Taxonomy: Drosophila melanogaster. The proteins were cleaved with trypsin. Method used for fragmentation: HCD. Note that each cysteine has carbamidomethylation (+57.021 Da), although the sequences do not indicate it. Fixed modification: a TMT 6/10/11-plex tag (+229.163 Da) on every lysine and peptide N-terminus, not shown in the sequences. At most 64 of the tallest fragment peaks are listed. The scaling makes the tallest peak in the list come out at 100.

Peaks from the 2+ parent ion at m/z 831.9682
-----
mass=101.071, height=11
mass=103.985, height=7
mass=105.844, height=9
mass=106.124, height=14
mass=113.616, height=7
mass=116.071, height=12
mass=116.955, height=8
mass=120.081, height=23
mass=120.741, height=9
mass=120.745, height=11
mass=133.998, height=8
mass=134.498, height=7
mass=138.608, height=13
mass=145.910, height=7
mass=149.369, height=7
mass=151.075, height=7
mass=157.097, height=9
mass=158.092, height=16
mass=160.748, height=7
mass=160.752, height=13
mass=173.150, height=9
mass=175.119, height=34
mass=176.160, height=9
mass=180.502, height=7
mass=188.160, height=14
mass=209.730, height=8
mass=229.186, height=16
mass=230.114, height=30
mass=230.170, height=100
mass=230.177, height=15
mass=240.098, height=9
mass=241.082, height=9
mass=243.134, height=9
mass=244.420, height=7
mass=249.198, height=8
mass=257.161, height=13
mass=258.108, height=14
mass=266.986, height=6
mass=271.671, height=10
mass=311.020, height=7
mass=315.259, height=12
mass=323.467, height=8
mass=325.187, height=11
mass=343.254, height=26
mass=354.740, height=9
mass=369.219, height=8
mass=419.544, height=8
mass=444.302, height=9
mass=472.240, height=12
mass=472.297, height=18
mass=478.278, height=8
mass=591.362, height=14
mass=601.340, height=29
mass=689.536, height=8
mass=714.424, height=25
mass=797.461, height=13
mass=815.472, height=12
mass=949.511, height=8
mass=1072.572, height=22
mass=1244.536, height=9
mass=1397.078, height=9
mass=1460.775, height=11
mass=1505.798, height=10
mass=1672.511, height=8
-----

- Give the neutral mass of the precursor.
  1661.922 Da [(m/z − 1.00728) × 2].

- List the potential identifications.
  LEELTQEIFGVR - very strong

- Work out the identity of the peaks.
  101.071 -> Imm-Q, 120.081 -> Imm-F, 158.092 -> y1-NH3+, 175.119 -> y1+, 230.170 -> whole tag, 257.161 -> y2-NH3+, 315.259 -> a1+, 343.254 -> b1+, 444.302 -> a2+, 472.240 -> int(ELTQ), 472.297 -> b2+, 478.278 -> y4+, 591.362 -> y5+, 601.340 -> b3+, 714.424 -> b4+, 797.461 -> b5-H2O+, 815.472 -> b5+, 949.511 -> y8+, 1072.572 -> b7+

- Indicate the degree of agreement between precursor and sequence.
  Calculated m/z 831.9668 implies an error of +1.6 ppm.